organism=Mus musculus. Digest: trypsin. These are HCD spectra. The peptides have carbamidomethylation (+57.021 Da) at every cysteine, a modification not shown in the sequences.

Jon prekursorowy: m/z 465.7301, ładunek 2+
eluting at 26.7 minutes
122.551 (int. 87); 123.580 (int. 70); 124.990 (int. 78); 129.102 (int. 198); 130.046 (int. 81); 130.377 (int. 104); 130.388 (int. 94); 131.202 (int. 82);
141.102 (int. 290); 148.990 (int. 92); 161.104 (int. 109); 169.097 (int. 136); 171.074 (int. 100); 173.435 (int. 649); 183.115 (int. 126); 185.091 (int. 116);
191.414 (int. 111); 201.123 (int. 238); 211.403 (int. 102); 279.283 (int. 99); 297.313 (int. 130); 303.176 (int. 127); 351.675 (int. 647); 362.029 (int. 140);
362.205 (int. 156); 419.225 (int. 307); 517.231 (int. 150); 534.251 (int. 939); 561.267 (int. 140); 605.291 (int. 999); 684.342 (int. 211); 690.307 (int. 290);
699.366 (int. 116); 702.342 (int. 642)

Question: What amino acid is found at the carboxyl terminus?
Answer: Lysine, i.e. K.

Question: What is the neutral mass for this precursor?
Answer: First m/z − 1.00728, then × 2: 929.446 Da.

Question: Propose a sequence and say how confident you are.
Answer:
#1 IDPAN(deam)GNTK	0.98

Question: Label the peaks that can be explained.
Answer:
605.291  y_6
534.251  y_5
351.675  y_7 2+
702.342  y_7
419.225  y_4
141.102  internal-PA-CO
201.123  a_2
129.102  y_1-H2O
362.205  y_3
517.231  y_5-NH3
169.097  internal-PA

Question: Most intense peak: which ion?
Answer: The peak at m/z 605.291 is y_6: the last 6 residues (ANGNTK), charge 1+.

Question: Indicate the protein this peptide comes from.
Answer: VDJ complex (A0NA69), residues 70 to 78 (not unique: other genes encoding it, 21).

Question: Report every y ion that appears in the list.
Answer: y3, y4, y5, y6 and y7.